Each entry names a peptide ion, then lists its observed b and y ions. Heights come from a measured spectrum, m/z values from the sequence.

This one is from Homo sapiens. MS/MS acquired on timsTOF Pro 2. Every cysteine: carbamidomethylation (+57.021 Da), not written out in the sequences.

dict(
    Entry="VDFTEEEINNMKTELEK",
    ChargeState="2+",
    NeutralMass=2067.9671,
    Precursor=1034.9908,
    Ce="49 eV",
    mzs=[362.171, 721.304, 1106.551, 878.465, 747.425, 592.261, 1348.678, 619.330, 850.346, 463.219, 1606.763],
    intensities=[100, 89, 70, 59, 54, 47, 47, 44, 41, 31, 10],
    ion=["b3", "b6", "y9", "y7", "y6", "b5", "y11", "y5", "b7", "b4", "y13"]
)

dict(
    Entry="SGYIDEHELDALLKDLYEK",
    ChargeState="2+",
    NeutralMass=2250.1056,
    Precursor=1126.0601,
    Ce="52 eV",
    mzs=[795.425, 908.509, 931.379, 1456.695, 1207.657, 552.303, 1092.630, 1230.527, 1449.784, 802.337, 1159.490, 667.330],
    intensities=[100, 82, 77, 72, 71, 70, 66, 57, 48, 45, 38, 26],
    ion=["y6", "y7", "b8", "b13", "y10", "y4", "y9", "b11", "y12", "b7", "b10", "y5"]
)

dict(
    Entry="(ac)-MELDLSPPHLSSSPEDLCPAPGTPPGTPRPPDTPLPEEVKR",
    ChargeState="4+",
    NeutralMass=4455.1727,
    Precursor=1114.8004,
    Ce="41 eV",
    mzs=[815.949, 992.037, 1155.116, 1119.598, 1071.071, 531.212, 1025.958, 644.296, 945.943, 1203.642, 731.328, 828.381, 1110.003, 1588.755],
    intensities=[100, 87, 69, 61, 61, 54, 53, 50, 43, 38, 33, 23, 9, 7],
    ion=["y14²⁺", "y18²⁺", "y22²⁺", "y21²⁺", "y20²⁺", "b4", "b18²⁺", "b5", "b17²⁺", "y23²⁺", "b6", "b7", "b20²⁺", "b30²⁺"]
)

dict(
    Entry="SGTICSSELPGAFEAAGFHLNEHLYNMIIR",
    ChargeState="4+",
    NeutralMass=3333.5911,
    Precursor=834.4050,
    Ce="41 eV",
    mzs=[1200.599, 809.434, 1088.044, 1152.073, 914.470, 878.951, 1014.510, 822.330, 922.518, 359.193, 935.414, 949.988, 1123.562, 288.203, 693.287, 1365.179, 776.906, 708.377, 606.255, 1257.142, 1302.662, 1415.746, 651.835, 1059.577, 1016.975, 246.108, 532.328, 519.223, 1307.594, 401.287, 850.440, 1408.695, 646.370, 1552.805, 1032.467, 1089.488, 530.292, 1188.619, 1321.663, 1160.525, 405.221],
    intensities=[100, 41, 39, 36, 34, 32, 29, 26, 26, 24, 22, 22, 15, 14, 13, 12, 12, 11, 11, 11, 10, 10, 9, 9, 8, 8, 8, 8, 8, 7, 7, 6, 6, 6, 5, 5, 5, 4, 3, 3, 1],
    ion=["y21²⁺", "y6", "y18²⁺", "y20²⁺", "y15²⁺", "y14²⁺", "y17²⁺", "b8", "y7", "b4", "b9", "y16²⁺", "y19²⁺", "y2", "b7", "y24²⁺", "y12²⁺", "y11²⁺", "b6", "y22²⁺", "y10", "y11", "y10²⁺", "y8", "b20²⁺", "b3", "y4", "b5", "b13", "y3", "y13²⁺", "y25²⁺", "y5", "y12", "b10", "b11", "y8²⁺", "y9", "y23²⁺", "b12", "y6²⁺"]
)

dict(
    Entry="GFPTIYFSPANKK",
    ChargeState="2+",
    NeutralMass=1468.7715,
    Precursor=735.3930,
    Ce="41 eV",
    mzs=[954.504, 644.373, 679.345, 302.150, 275.208, 389.251, 1168.636, 557.341, 791.441, 516.282, 1067.588, 460.288, 403.198, 826.413, 1265.689],
    intensities=[100, 55, 36, 32, 31, 31, 29, 29, 26, 21, 19, 15, 15, 15, 11],
    ion=["y8", "y6", "b6", "b3", "y2", "y3", "y10", "y5", "y7", "b5", "y9", "y4", "b4", "b7", "y11"]
)

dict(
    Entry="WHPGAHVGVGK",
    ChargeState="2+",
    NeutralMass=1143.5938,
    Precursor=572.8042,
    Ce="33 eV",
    mzs=[821.463, 324.146, 667.389, 459.293, 360.224, 724.410, 941.474, 842.406, 958.522, 596.352, 686.316],
    intensities=[100, 50, 33, 30, 27, 25, 25, 25, 23, 17, 7],
    ion=["y9", "b2", "y7", "y5", "y4", "y8", "b9", "b8", "y10", "y6", "b6"]
)

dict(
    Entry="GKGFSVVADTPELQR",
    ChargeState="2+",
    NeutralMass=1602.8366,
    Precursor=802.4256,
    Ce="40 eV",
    mzs=[477.246, 642.357, 746.420, 675.382, 861.446, 858.432, 416.262, 929.469, 1127.605, 1214.638, 743.405, 1028.537, 576.314],
    intensities=[100, 94, 81, 76, 72, 70, 65, 59, 49, 42, 37, 24, 10],
    ion=["b5", "y5", "b8", "b7", "b9", "y7", "y3", "y8", "y10", "y11", "y6", "y9", "b6"]
)

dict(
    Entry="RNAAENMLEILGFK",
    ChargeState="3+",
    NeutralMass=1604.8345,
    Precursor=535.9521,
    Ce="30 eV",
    mzs=[351.203, 656.311, 413.226, 706.413, 787.352, 542.268, 819.497, 577.371, 1029.478, 900.436],
    intensities=[100, 77, 74, 60, 58, 53, 51, 46, 31, 24],
    ion=["y3", "b6", "b4", "y6", "b7", "b5", "y7", "y5", "b9", "b8"]
)

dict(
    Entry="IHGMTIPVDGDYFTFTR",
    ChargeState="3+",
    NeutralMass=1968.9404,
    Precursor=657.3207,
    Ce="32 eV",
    mzs=[653.344, 671.351, 1121.490, 659.309, 524.283, 1006.463, 423.235, 834.414, 650.306, 540.260, 251.150, 439.212, 774.364, 949.441, 482.750, 849.465, 1136.541, 270.634, 1299.604, 561.249, 964.492, 898.422, 375.702, 1317.611, 1220.558, 417.711, 750.397, 511.260, 568.774, 715.851, 503.735, 1021.514, 276.167, 610.783, 308.172, 425.236, 847.898],
    intensities=[100, 45, 37, 33, 31, 18, 17, 16, 14, 14, 12, 11, 10, 10, 9, 9, 9, 8, 8, 8, 8, 8, 7, 7, 7, 6, 6, 6, 6, 6, 5, 5, 5, 4, 3, 1, 1],
    ion=["b6", "y5", "y9", "y11²⁺", "y4", "y8", "y3", "y6", "b12²⁺", "b5", "b2", "b4", "b14²⁺", "y7", "b9²⁺", "b8", "b11", "b5²⁺", "b12", "y9²⁺", "b9", "b16²⁺", "b7²⁺", "y11", "y10", "y6²⁺", "b7", "b10²⁺", "b11²⁺", "y12²⁺", "y8²⁺", "b10", "y2", "y10²⁺", "b3", "b8²⁺", "b15²⁺"]
)